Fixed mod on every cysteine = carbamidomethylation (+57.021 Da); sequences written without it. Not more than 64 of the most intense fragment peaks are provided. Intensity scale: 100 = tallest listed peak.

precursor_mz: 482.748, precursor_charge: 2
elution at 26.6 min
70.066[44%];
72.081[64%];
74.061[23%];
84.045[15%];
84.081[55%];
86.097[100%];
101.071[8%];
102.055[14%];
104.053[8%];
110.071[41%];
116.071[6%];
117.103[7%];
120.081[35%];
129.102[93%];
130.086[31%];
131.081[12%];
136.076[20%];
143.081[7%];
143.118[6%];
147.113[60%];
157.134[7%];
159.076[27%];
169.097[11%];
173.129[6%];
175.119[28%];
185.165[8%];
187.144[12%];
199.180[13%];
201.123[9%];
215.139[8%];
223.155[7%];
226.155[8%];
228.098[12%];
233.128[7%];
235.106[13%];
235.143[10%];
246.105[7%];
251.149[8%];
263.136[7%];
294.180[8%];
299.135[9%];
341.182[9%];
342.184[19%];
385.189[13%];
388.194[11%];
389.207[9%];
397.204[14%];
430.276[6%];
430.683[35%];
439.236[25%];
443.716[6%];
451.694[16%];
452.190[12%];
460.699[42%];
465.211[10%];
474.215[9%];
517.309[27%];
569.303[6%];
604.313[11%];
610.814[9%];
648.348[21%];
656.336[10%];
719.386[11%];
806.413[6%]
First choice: TGSAMSIAAR
Match confidence: 99%
Next best: none close
Elemental formula: C38H69N13O14S
Theoretical neutral mass: 963.4808 Da
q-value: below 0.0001
Residues the ladder does not order: T1-G2, I7-A9
Explained peaks:
70.066[44%] "none";
72.081[64%] "none";
74.061[23%] "a1";
84.045[15%] "none";
84.081[55%] "none";
86.097[100%] "Imm-L/I";
101.071[8%] "none";
102.055[14%] "none";
104.053[8%] "Imm-M";
110.071[41%] "none";
116.071[6%] "none";
117.103[7%] "none";
120.081[35%] "none";
129.102[93%] "none";
130.086[31%] "none";
131.081[12%] "a2";
136.076[20%] "none";
143.081[7%] "none";
143.118[6%] "none";
147.113[60%] "none";
157.134[7%] "none";
159.076[27%] "b2";
169.097[11%] "none";
173.129[6%] "none";
175.119[28%] "y1";
185.165[8%] "none";
187.144[12%] "none";
199.180[13%] "none";
201.123[9%] "none";
215.139[8%] "none";
223.155[7%] "none";
226.155[8%] "none";
228.098[12%] "b3-H2O";
233.128[7%] "none";
235.106[13%] "none";
235.143[10%] "none";
246.105[7%] "b3";
251.149[8%] "none";
263.136[7%] "none";
294.180[8%] "none";
299.135[9%] "b4-H2O";
341.182[9%] "none";
342.184[19%] "none";
385.189[13%] "none";
388.194[11%] "none";
389.207[9%] "none";
397.204[14%] "none";
430.276[6%] "y4";
430.683[35%] "none";
439.236[25%] "none";
443.716[6%] "none";
451.694[16%] "none";
452.190[12%] "none";
460.699[42%] "none";
465.211[10%] "none";
474.215[9%] "none";
517.309[27%] "y5";
569.303[6%] "none";
604.313[11%] "none";
610.814[9%] "none";
648.348[21%] "y6";
656.336[10%] "none";
719.386[11%] "y7";
806.413[6%] "y8"

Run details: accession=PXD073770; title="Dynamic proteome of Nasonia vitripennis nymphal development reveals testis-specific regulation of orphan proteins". The sample comes from Nasonia vitripennis. Proteins were digested with trypsin. Run on Q Exactive HF.